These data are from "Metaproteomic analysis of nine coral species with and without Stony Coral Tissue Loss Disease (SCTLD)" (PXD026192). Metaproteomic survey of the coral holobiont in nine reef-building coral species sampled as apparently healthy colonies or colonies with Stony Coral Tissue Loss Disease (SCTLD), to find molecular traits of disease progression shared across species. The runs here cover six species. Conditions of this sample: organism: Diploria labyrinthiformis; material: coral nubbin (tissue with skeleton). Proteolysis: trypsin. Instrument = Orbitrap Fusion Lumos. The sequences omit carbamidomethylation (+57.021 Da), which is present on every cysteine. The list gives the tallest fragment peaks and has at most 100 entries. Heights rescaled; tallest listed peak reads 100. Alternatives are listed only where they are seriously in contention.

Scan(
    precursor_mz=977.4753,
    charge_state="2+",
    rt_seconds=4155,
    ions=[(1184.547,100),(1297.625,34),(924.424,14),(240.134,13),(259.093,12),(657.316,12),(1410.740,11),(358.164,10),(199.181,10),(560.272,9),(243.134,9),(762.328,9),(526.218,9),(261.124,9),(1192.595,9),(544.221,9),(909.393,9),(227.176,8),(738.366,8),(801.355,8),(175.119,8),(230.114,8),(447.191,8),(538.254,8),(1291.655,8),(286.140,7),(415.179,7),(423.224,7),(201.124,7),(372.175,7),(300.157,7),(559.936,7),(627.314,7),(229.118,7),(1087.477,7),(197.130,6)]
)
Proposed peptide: EGVEEILPYGELSDFEK
ID confidence: confident
Close rivals: none found
Modifications: none | Elemental formula: C88H132N18O32 | Monoisotopic mass: 1952.9255 Da | Share of listed intensity explained: 75% | Cleavages seen: 10 of 16 | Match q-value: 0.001 | Observed mass: 1952.936 Da | Residues whose order the peaks leave open: E1-V3, G10-E11, L12-S13, F15-K17
Interpreted peaks:
199.181 int(IL-CO)
201.124 int(LS)
227.176 int(IL)
229.118 int(VE)
243.134 int(EI)
259.093 int(EE)
261.124 int(PY)
286.140 b3
300.157 int(GEL)
372.175 int(EEI)
415.179 b4
423.224 y3
526.218 b5-H2O
538.254 y4
544.221 b5
560.272 int(PYGEL)
657.316 b6
738.366 y6
924.424 y8
1087.477 y9
1184.547 y10
1297.625 y11
1410.740 y12